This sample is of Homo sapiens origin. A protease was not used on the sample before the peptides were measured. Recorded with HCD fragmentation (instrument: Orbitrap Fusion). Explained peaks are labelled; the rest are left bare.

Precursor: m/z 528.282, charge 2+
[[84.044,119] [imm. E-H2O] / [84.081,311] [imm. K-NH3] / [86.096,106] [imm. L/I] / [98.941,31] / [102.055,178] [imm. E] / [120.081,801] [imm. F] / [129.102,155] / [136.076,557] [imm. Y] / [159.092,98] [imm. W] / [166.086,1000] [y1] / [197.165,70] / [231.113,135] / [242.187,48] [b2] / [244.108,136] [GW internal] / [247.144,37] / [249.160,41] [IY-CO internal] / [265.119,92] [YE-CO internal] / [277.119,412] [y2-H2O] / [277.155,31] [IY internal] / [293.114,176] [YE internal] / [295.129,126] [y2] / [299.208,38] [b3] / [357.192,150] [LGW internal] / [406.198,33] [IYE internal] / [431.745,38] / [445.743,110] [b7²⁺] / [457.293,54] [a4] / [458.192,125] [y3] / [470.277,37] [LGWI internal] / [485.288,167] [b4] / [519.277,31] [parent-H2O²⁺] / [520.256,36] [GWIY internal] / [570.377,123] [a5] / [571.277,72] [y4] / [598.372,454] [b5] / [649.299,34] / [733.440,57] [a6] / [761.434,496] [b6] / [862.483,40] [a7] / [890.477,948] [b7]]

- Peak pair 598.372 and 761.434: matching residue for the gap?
  Between the peaks lies a gap of 163.062, matching tyrosine (Y), for which the residue mass is 163.063.

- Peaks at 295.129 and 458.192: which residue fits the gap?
  The gap comes to 163.063. The residue that fits is tyrosine (Y), residue mass 163.063.

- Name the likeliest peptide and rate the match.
  * KLGWIYEF | high